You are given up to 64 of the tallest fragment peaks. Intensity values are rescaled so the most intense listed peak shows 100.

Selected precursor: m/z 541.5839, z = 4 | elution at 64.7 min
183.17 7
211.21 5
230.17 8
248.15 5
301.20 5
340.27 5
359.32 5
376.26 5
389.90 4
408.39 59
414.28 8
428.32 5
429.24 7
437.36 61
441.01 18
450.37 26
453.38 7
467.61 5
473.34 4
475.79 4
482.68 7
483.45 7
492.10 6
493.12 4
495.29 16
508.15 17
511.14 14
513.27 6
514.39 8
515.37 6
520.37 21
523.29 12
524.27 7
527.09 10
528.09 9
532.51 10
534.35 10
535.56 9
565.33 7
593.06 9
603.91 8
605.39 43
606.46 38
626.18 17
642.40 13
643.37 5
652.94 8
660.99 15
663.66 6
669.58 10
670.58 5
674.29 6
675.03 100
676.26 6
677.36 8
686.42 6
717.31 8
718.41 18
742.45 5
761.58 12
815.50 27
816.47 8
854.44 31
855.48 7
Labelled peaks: 301.20 -> b1, 408.39 -> y7²⁺, 414.28 -> b2, 437.36 -> y9³⁺, 450.37 -> b8³⁺, 508.15 -> y11³⁺, 520.37 -> b10³⁺, 534.35 -> y4, 593.06 -> b12³⁺, 605.39 -> y5, 626.18 -> b13³⁺, 642.40 -> b4, 643.37 -> b4 iso1, 675.03 -> b8²⁺, 718.41 -> y6, 761.58 -> y11²⁺, 815.50 -> y7 or b11²⁺, 854.44 -> b6, 855.48 -> b6 iso1
First choice: [TMT6plex]-ALEVPDK[TMT6plex]HPLAFVIR
Conf.: 99%
Modifications: a TMT 6/10/11-plex tag on the N-terminus and a TMT 6/10/11-plex tag on K7 | Chemical formula: C96[13C]8H169N23[15N]2O24 | Theoretical neutral mass: 2162.2981 Da | Precursor mass error: +3.9 ppm | Intensity explained: 57% | Bond coverage: 10 of 14 | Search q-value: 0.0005 | Protein: Large ribosomal subunit protein uL30-like 1 (Rpl7l1, Q9D8M4) | Organism: Mus musculus | Order not fixed by the main ion series: E3-V4, P5-D6, K7-H8, I14-R15

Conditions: The biological material was derived from Mus musculus. Enzyme: trypsin. Peptides were fragmented with CID and the spectra were recorded on LTQ Orbitrap Velos. Fragment masses are of low resolution, good to about 0.5 m/z.